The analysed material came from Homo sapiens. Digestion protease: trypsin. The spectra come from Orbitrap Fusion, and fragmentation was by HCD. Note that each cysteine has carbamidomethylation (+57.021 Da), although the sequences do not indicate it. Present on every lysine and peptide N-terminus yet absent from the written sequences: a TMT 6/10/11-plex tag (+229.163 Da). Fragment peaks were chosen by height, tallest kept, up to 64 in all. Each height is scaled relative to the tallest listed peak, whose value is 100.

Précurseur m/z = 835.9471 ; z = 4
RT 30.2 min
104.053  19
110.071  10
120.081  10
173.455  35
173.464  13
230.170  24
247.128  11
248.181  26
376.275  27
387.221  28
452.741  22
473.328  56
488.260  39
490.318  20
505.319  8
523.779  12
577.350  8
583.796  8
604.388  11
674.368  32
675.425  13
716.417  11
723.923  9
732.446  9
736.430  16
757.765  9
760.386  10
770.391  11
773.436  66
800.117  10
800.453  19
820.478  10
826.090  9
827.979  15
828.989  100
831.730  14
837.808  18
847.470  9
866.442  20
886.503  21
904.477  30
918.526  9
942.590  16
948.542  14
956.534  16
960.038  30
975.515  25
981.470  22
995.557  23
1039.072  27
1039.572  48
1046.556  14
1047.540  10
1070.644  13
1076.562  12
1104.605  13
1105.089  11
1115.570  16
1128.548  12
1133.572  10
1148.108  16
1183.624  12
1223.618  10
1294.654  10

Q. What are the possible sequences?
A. QSTQVMAASMSAFDPLKNQDEINK (secure)

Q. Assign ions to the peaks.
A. y1 376.275; y2 490.318; y4 732.446; y5 847.470; y8 2+ 723.923; y10 2+ 828.989; y11 2+ 886.503; y12 2+ 960.038; y13 2+ 995.557; y14 2+ 1039.072; y16 2+ 1148.108; b4 674.368; b5 773.436; b6 904.477; b7 975.515; b8 1046.556; b18 2+ 1183.624; y10-NH3 2+ 820.478; b9-H2O 1115.570; imm(M) 104.053; imm(F) 120.081; whole tag 230.170; y14 2+ iso1 1039.572

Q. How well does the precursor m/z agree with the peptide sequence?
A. Compared with the calculated m/z (835.9426), the error amounts to +5.4 ppm.

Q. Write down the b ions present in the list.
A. b4, b5, b6, b7, b8 and b18.

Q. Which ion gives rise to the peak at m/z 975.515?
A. The peak at m/z 975.515 comes from b7, that is, the first 7 residues (QSTQVMA), charge 1+.